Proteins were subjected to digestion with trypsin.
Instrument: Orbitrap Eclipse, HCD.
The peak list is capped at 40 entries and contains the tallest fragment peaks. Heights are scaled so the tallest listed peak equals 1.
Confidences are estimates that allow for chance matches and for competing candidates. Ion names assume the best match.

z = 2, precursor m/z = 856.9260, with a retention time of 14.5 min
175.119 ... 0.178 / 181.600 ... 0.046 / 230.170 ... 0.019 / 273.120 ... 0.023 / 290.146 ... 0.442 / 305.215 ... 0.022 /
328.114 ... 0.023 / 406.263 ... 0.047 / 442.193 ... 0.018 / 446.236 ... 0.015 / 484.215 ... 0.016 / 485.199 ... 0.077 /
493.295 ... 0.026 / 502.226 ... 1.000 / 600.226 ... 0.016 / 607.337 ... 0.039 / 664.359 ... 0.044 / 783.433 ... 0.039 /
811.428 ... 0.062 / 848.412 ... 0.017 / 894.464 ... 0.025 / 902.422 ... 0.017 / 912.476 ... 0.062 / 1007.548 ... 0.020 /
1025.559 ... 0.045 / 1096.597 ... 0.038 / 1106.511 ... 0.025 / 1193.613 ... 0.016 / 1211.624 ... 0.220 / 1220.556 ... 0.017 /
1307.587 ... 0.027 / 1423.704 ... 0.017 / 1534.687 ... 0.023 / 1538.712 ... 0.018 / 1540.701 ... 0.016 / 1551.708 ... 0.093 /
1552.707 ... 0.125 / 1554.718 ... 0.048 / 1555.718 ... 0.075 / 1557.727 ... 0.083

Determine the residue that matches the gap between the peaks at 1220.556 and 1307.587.
A difference of 87.031 is observed; it matches serine (S), residue mass 87.032.

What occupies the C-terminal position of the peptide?
Arginine [R].

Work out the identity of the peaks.
y1 (175.119); y2-NH3 (273.120); y2 (290.146); whole tag (305.215); internal DPD (328.114); b1 (406.263); y4-H2O (484.215); y4-NH3 (485.199); b2 (493.295); y4 (502.226); y5-NH3 (600.226); b3 (607.337); b4 (664.359); a5 (783.433); b5 (811.428); parent-NH3++ (848.412); b6-H2O (894.464); y8 (902.422); b6 (912.476); b7-H2O (1007.548); b7 (1025.559); b8 (1096.597); y10 (1106.511); b9-H2O (1193.613); b9 (1211.624); y11 (1220.556); y12 (1307.587); b11 (1423.704)

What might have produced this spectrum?
(+304.21)-TSNGFTIADPDDR
P(correct): 99%
Runners-up: none

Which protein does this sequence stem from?
RNA-binding protein Ro60 (RO60, O08848), residues 502 to 514.

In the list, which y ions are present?
y1, y2, y4, y8, y10, y11 and y12.